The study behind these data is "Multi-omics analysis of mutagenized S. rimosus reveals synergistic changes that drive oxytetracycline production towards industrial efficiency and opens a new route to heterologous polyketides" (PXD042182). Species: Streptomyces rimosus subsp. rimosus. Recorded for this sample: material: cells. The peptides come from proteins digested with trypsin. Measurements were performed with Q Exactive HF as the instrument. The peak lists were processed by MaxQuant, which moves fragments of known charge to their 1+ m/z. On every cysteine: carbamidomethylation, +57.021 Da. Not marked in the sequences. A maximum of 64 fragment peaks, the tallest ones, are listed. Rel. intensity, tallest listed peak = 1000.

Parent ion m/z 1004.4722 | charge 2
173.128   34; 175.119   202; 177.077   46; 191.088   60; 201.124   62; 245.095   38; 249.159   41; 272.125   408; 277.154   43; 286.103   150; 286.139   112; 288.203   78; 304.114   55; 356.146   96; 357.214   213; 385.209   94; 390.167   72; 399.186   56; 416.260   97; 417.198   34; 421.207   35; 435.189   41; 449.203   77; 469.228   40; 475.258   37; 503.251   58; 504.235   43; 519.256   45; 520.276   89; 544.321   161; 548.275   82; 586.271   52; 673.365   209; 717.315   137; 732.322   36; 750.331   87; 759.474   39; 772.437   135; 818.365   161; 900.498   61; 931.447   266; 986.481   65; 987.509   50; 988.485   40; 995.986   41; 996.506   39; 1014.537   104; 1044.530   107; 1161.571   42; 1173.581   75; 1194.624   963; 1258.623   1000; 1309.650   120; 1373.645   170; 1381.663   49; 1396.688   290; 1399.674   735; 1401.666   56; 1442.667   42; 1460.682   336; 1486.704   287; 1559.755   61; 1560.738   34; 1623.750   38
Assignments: 175.119 is y1, 288.203 is y2, 416.260 is y3, 544.321 is y4, 673.365 is y5, 772.437 is y6, 900.498 is y7, 1014.537 is y8, 1161.571 is y9, 1258.623 is y10, 1373.645 is y11, 1460.682 is y12, 1623.750 is y13, 272.125 is b3, 385.209 is b4, 548.275 is b5, 750.331 is b7, 1194.624 is y10-CH4SO, 1309.650 is y11-CH4SO, 1396.688 is y12-CH4SO, 1442.667 is y12-H2O, 1559.755 is y13-CH4SO, 732.322 is b7-H2O, 357.214 is a4, 520.276 is a5, 286.139 is internal GDL, 449.203 is internal GDLY, 586.271 is internal PM(ox)NQV
Peptide matches:
#1 VGDLYSDPM(ox)NQVEQQLR (99%)
Modified residues: oxidation on M9 | Calculated monoisotopic mass: 2006.9368 Da | Explained intensity: 62% | Cleavages seen: 14 of 16 | Protein match: Major membrane protein I (mmpI2, A0ABY3YUV1) | Location: 271-287